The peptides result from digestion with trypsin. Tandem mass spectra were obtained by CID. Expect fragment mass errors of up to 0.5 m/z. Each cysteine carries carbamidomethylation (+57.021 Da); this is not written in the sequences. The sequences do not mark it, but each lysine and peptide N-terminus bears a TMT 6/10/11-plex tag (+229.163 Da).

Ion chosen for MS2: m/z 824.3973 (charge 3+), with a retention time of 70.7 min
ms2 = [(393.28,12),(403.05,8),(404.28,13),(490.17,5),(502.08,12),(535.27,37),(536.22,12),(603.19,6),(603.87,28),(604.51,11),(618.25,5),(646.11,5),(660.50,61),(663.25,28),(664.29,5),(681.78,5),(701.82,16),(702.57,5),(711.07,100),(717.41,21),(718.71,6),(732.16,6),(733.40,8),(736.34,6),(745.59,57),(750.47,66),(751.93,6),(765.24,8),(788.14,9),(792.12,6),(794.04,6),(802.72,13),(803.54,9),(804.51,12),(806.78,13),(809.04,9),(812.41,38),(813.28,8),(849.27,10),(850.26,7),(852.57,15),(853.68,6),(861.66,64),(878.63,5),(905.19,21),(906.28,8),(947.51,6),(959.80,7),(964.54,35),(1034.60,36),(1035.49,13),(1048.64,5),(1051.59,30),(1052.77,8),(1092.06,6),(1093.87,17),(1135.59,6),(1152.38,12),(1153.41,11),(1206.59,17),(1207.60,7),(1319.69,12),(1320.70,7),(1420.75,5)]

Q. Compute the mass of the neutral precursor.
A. 2470.170 Da, where the mass equals 3 times (m/z − 1.00728).

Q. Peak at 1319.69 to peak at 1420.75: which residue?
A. With a residue mass of 101.05, threonine (T) matches the gap of 101.06.

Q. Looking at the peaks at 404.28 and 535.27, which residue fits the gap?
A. The step is 130.99; methionine (M) has residue mass 131.04 and matches it.

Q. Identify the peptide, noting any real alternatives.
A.
- YPNISCELLTSDVSQMNDR, 0.99

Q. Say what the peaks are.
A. 393.28: b1, 404.28: y3, 490.17: b2, 535.27: y4, 536.22: y4 M+1, 604.51: b3, 660.50: b9^2, 663.25: y5, 664.29: y5 M+1, 701.82: b10-18^2, 711.07: b10^2, 717.41: b4, 733.40: y6-17, 745.59: b11-18^2 or y13-18^2, 750.47: y6, 804.51: b5, 849.27: y7, 852.57: b13-18^2, 861.66: b13^2, 905.19: b14^2, 964.54: y8 or b6, 1034.60: b16^2, 1051.59: y9, 1052.77: y9 M+1, 1135.59: y10-17, 1152.38: y10, 1153.41: y10 M+1, 1206.59: b8, 1207.60: b8 M+1, 1319.69: b9, 1320.70: b9 M+1, 1420.75: b10

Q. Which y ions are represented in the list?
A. y3, y4, y5, y6, y7, y9 and y10.

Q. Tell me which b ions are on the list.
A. b1, b2, b3, b4, b5, b8, b9, b10, b13, b14 and b16.